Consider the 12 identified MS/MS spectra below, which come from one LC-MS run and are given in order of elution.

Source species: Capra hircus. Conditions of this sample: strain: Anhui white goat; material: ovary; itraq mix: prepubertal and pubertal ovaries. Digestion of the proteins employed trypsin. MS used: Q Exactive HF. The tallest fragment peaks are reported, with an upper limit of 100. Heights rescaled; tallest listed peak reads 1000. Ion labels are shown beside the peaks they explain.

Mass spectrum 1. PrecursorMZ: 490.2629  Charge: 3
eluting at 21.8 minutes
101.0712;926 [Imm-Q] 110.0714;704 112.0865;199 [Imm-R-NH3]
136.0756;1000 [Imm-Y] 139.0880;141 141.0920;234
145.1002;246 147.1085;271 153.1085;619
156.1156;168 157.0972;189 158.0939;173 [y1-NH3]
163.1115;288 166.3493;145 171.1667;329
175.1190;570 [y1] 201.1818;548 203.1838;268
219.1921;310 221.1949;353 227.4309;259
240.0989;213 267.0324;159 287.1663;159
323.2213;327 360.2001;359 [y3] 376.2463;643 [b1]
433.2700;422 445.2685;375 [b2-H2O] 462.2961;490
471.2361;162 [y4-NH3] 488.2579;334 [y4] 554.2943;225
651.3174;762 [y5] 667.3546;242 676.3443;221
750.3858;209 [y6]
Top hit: [+304.2054]-ASQQVYQQGR (near certain)
Precursor error: -4.6 ppm

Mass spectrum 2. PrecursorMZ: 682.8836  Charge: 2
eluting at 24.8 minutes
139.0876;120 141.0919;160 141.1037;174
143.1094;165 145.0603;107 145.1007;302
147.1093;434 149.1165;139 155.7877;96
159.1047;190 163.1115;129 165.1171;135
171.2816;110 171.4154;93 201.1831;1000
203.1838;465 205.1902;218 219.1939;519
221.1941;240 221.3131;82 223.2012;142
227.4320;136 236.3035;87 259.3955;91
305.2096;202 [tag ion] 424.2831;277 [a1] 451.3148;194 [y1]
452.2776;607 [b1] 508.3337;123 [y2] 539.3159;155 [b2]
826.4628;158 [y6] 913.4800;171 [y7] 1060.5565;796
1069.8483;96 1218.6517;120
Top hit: [+304.2054]-FSGSSSGK[+304.2054] (very likely)
Precursor error: -2.2 ppm

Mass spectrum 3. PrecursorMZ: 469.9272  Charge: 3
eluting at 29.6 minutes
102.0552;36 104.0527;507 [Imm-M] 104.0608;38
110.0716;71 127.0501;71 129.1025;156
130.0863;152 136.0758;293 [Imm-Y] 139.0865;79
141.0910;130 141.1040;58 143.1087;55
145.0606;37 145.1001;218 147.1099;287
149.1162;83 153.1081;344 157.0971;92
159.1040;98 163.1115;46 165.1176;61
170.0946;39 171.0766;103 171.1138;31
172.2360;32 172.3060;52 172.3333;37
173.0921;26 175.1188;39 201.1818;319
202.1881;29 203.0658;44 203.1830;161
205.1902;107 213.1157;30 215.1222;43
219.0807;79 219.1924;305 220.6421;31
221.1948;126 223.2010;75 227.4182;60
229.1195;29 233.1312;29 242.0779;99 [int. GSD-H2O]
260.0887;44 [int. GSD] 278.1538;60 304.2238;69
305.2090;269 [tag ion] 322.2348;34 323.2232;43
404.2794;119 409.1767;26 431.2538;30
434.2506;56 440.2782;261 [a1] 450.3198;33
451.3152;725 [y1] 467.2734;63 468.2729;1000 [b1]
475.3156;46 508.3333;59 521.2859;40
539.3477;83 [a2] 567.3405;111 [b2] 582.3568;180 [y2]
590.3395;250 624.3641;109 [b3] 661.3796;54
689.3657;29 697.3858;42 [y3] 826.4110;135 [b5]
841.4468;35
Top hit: [+304.2054]-YVGSDMK[+304.2054] (near certain)
Precursor error: -6.5 ppm

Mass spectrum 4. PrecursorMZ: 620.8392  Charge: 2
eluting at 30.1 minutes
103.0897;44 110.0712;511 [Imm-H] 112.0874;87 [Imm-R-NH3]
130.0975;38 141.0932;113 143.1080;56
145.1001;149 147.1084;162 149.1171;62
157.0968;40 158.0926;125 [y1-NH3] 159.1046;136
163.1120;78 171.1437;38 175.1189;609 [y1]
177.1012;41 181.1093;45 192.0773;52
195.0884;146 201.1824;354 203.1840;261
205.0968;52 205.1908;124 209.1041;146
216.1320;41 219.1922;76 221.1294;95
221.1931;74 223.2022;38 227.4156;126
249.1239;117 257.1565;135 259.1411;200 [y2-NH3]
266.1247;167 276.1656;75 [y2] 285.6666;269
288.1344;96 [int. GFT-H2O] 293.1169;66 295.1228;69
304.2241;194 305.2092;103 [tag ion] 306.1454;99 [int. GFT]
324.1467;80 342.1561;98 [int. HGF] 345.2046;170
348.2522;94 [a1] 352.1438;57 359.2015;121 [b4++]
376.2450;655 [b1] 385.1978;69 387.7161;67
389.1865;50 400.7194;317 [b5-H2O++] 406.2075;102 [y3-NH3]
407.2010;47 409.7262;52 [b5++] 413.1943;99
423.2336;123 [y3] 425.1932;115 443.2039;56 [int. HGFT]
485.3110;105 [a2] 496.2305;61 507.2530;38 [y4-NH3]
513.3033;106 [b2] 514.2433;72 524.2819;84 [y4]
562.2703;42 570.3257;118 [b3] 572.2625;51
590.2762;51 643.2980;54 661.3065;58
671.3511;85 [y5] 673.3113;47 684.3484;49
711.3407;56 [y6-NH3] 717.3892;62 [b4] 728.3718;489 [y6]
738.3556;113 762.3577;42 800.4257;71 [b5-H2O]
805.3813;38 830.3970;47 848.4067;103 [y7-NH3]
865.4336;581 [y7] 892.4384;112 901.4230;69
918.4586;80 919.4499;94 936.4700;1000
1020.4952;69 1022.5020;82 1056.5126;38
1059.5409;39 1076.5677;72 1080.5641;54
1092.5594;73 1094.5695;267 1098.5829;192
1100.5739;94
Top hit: [+304.2054]-AHGFTFTR (near certain)
Precursor error: -2.3 ppm

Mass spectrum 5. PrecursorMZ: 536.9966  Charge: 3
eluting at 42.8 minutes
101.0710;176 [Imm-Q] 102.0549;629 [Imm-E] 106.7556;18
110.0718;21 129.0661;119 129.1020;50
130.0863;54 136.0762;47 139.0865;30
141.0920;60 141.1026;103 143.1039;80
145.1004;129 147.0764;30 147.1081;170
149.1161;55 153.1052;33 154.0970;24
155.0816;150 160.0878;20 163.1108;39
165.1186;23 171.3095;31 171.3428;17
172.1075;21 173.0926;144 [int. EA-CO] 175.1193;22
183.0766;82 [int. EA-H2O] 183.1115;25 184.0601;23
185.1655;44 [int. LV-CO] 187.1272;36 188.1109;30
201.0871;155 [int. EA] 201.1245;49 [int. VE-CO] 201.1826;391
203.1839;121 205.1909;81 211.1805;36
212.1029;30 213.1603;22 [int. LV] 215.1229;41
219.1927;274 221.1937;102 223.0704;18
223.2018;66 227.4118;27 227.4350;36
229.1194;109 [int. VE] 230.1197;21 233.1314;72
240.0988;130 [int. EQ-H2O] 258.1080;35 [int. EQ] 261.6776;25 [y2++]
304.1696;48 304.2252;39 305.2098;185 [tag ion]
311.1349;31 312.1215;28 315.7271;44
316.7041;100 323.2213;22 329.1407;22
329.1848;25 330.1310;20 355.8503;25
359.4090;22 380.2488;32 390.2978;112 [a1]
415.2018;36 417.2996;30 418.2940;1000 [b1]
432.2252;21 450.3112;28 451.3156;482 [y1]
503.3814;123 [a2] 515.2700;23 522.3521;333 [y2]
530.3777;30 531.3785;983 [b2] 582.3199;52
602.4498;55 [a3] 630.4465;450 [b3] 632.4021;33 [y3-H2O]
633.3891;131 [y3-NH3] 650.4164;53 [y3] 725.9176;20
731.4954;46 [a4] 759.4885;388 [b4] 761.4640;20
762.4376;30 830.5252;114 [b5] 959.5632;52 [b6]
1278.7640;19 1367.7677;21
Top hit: [+304.2054]-LLVEAEQAK[+304.2054] (near certain)
Precursor error: -1.7 ppm

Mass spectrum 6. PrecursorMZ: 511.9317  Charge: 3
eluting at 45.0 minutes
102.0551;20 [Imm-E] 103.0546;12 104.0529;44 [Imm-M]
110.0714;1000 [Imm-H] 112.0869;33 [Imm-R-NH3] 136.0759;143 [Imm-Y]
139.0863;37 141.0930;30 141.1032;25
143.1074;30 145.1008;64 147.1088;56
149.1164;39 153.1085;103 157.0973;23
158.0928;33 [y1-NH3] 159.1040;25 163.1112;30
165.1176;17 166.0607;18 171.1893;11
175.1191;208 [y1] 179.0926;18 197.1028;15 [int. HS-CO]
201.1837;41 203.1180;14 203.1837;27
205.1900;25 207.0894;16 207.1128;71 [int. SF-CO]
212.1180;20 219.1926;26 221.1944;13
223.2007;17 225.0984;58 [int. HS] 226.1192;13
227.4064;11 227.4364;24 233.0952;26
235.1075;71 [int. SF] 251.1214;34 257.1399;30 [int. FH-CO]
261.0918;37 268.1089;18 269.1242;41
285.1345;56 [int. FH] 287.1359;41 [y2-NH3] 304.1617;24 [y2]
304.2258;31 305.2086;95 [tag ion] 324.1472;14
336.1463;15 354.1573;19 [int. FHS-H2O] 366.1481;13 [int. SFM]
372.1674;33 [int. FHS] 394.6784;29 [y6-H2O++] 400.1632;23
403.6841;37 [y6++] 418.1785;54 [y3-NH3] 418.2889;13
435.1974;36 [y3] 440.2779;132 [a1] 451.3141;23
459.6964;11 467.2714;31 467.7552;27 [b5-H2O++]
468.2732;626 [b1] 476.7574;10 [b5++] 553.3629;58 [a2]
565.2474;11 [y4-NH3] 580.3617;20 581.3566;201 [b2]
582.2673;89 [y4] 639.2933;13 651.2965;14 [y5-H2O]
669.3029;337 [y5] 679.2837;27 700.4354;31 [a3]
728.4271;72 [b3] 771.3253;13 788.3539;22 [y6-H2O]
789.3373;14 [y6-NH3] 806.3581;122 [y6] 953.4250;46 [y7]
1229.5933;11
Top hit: [+304.2054]-YIFHSFMER (near certain)
Precursor error: -1.3 ppm

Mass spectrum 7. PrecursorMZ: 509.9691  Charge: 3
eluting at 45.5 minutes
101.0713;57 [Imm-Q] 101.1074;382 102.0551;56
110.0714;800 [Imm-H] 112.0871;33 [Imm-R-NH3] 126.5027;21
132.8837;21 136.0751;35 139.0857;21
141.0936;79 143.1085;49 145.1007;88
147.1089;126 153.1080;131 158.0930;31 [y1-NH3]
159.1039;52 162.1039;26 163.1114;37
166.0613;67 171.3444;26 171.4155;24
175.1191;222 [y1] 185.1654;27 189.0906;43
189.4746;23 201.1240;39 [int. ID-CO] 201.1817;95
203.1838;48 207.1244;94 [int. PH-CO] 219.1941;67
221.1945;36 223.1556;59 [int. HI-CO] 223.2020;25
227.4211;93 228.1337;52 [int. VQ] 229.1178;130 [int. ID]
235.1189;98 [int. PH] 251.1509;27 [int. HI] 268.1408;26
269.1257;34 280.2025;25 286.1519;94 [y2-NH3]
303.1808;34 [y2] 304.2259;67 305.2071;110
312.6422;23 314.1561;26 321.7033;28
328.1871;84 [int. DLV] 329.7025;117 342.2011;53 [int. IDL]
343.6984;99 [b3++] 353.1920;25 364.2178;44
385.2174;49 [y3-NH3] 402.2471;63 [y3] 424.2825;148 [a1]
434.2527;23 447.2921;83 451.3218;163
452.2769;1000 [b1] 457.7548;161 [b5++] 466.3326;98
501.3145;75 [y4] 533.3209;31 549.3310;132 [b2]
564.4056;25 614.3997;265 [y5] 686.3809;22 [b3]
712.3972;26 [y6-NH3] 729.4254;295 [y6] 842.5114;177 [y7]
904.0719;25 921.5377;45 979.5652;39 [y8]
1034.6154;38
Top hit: [+304.2054]-FPHIDLVVQR (near certain)
Precursor error: -1.4 ppm

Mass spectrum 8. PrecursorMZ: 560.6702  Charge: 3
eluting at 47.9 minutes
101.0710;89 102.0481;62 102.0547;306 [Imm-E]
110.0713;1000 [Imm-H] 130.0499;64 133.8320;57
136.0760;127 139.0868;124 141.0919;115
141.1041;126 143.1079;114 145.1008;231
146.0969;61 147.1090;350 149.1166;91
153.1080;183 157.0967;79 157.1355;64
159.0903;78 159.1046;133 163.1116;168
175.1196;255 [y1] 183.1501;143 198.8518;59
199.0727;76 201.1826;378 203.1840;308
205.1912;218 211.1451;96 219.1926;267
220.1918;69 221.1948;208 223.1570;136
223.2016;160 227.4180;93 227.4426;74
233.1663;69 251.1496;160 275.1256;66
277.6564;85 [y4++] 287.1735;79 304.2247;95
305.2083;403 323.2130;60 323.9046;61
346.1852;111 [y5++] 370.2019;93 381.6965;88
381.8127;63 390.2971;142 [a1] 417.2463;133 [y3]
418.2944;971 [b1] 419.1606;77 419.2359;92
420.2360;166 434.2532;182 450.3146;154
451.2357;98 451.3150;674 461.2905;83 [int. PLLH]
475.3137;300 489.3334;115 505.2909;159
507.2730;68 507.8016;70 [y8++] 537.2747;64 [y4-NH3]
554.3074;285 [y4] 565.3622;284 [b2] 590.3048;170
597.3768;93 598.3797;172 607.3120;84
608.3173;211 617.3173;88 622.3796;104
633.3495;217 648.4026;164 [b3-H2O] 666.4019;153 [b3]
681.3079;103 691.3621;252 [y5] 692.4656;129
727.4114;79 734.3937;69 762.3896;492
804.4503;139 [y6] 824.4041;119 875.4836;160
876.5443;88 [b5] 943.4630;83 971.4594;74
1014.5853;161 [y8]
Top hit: [+304.2054]-IFTPLLHHIER (very likely)
Precursor error: +3.7 ppm

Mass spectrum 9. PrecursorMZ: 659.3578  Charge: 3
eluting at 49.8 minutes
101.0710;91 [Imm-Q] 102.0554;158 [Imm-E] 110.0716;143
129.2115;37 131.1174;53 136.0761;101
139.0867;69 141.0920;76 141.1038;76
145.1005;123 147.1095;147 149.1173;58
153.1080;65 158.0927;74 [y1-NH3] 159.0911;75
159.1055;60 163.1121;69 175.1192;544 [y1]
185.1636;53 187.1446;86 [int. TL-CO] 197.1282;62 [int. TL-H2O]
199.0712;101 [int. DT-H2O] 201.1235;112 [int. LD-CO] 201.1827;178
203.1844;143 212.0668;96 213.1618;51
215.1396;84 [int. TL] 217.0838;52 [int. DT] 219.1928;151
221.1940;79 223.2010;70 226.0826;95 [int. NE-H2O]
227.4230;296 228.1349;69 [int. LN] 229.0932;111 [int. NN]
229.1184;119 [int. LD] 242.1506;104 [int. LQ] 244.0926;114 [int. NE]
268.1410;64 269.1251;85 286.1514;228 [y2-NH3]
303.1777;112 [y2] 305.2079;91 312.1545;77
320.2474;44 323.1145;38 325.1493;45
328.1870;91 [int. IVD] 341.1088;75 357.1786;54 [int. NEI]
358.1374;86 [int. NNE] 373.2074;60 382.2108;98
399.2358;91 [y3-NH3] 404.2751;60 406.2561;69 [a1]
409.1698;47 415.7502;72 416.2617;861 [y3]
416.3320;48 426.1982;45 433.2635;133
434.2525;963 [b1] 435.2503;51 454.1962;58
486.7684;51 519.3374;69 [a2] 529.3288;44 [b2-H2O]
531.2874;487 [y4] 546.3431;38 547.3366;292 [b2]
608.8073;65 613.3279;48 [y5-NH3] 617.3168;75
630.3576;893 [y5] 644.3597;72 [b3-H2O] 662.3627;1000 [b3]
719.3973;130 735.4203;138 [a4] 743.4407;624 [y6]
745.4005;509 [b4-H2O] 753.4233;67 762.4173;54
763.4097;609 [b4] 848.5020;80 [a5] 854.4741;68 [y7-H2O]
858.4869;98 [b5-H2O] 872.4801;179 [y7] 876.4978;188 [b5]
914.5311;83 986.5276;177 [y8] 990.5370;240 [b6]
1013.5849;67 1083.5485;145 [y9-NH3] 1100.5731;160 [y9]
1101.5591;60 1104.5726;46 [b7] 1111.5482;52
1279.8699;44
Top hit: [+304.2054]-ELDTLNNEIVDLQR (near certain)
Precursor error: -0.7 ppm

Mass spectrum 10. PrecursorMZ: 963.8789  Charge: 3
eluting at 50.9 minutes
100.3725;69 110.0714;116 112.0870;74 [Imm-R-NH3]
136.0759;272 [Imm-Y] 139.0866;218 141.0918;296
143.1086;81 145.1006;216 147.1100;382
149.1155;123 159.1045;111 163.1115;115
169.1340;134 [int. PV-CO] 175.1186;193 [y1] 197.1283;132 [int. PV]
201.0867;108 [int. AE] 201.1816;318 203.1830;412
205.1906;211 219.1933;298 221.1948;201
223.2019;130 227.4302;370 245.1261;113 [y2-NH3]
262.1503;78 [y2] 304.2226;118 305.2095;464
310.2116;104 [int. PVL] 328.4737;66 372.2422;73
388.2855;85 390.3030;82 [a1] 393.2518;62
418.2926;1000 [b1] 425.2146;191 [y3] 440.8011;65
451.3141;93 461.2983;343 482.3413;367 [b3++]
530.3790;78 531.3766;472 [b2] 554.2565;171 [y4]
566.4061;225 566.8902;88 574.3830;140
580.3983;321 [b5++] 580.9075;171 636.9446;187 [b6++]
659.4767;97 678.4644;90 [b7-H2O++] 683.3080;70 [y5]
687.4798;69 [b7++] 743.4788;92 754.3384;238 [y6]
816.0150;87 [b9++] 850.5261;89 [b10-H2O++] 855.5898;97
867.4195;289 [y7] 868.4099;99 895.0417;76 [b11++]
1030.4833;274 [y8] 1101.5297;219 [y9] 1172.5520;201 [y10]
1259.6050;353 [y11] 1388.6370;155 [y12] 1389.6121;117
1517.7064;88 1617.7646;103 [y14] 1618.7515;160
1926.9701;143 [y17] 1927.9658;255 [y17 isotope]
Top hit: [+304.2054]-IIK[+304.2054]PVLTQESAAYIAEEYSR (near certain)
Precursor error: +1.4 ppm

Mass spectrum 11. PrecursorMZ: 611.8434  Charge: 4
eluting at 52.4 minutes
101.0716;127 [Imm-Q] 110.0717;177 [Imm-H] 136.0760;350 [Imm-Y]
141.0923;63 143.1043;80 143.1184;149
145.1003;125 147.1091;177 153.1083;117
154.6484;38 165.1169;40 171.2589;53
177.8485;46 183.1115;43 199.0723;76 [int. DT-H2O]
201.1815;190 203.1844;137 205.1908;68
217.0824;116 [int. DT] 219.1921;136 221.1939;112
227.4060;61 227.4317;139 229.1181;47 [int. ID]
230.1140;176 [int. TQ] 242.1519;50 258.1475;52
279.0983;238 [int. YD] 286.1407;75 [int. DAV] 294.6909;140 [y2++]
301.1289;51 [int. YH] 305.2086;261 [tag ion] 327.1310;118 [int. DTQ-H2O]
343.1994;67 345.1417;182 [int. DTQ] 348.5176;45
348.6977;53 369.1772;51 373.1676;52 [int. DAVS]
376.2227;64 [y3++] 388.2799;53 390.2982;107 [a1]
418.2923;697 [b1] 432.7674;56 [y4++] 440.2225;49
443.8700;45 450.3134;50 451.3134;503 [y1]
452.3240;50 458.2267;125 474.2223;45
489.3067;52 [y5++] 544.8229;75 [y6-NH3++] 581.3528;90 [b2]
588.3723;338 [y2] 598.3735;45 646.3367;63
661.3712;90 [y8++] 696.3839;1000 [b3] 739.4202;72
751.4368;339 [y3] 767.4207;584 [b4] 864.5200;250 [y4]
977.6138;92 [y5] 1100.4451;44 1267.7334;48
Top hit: [+304.2054]-IYDAVSGIDTQIIYHK[+304.2054] (near certain)
Precursor error: -5.2 ppm

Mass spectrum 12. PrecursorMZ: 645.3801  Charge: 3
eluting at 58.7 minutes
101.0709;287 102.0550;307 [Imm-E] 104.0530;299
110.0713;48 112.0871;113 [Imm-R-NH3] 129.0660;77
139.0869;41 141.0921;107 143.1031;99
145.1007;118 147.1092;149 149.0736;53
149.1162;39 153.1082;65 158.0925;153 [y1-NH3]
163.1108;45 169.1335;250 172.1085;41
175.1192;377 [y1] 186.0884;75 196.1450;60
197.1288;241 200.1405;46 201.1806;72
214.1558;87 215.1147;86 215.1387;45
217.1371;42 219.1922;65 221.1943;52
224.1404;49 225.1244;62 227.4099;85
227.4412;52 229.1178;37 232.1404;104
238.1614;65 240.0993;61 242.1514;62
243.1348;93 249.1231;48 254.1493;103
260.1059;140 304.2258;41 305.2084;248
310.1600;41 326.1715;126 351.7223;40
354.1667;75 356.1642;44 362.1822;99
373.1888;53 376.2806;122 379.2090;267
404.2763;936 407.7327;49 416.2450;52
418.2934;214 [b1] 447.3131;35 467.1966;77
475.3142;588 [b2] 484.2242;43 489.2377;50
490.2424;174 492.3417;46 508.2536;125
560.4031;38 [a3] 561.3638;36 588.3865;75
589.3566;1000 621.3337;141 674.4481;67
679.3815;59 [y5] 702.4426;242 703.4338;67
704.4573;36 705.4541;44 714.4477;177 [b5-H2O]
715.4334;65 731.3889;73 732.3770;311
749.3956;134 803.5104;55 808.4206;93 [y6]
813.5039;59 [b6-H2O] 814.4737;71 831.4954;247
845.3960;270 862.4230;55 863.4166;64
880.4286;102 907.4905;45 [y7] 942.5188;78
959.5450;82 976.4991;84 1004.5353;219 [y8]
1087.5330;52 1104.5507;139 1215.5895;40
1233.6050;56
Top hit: [+304.2054]-LGLGSVVPVEYLLDR (near certain)
Precursor error: -0.3 ppm